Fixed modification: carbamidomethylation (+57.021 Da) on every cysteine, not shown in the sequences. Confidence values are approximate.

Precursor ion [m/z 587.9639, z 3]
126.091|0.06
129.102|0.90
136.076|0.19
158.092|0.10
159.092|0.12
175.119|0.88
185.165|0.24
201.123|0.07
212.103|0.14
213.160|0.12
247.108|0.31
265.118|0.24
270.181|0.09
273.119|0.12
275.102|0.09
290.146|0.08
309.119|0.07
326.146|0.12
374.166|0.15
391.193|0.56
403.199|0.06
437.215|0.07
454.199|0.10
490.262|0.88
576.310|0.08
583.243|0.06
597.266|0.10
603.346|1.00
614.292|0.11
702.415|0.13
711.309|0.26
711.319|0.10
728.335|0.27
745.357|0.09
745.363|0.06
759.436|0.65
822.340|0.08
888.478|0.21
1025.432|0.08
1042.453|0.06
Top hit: EYKPNNQEGVIVTDR
Conf.: 0.99
Mods: none; Chemical formula: C75H120N22O27; Error: +0.3 ppm; Share of listed intensity explained: 73%; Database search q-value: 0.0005; Measured neutral mass: 1760.870 Da
Ions assigned: y1 (175.119) | y2 (290.146) | y3 (391.193) | y4 (490.262) | y5 (603.346) | y6 (702.415) | y7 (759.436) | y8 (888.478) | y1-NH3 (158.092) | y2-NH3 (273.119) | y3-NH3 (374.166) | b2-H2O (275.102) | b3-H2O (403.199) | b5-H2O (614.292) | b6-H2O (728.335) | b9-H2O (1042.453) | a2 (265.118) | internal-VI-CO (185.165) | internal-VT (201.123) | internal-PN (212.103) | internal-VI (213.160) | internal-GVI (270.181) | internal-PNN (326.146) | internal-PNNQE (583.243) | imm. Y (136.076)

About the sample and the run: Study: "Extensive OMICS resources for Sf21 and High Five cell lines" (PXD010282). The study's record names Spodoptera frugiperda and Trichoplusia ni. Sample details: strain: Sf21; material: cells; extract: tryptic peptides, high pH reversed-phase prefractionated; method: MaxQuant Andromeda peak list, HCD FTMS. Protein digestion was performed with trypsin. The peak lists were processed by MaxQuant, which moves fragments of known charge to their 1+ m/z.